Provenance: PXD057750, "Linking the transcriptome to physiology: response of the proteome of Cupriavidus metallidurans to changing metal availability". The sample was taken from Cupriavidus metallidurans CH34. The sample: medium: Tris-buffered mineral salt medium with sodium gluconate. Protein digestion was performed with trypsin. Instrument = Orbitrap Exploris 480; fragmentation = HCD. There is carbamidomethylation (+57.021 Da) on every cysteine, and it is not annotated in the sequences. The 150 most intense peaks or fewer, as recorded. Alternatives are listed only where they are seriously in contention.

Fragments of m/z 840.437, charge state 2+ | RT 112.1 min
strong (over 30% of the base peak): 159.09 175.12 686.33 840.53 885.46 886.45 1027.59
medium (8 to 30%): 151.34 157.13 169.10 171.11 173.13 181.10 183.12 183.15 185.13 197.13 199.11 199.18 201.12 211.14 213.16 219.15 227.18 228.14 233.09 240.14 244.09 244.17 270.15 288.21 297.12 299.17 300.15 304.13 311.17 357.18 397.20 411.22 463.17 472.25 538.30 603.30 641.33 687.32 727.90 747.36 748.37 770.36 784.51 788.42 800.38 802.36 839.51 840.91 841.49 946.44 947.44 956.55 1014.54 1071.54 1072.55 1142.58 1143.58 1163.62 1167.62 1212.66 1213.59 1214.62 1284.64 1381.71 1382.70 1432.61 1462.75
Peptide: ALNPAAAWPFPTGNRP
ID confidence: confident
Modifications: none | Calculated monoisotopic mass: 1678.8580 Da | Explained intensity: 32% | Bonds covered: 9 of 15 | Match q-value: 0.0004 | From protein: Histone H1-like protein HC2 (Rmet_3071, Q1LIT3) | Observed mass: 1678.859 Da | Peptide ends: one end was not made by the enzyme
Fragment annotation: 157.13 is a2, 159.09 is Imm-W, 185.13 is b2, 240.14 is internal PAA, 299.17 is b3, 311.17 is internal PAAA, 538.30 is b6, 641.33 is y6, 788.42 is y7, 885.46 is y8, 886.45 is y8 13C, 1071.54 is y9, 1072.55 is y9 13C, 1142.58 is y10, 1143.58 is y10 13C, 1213.59 is y11, 1284.64 is y12, 1381.71 is y13, 1382.70 is y13 13C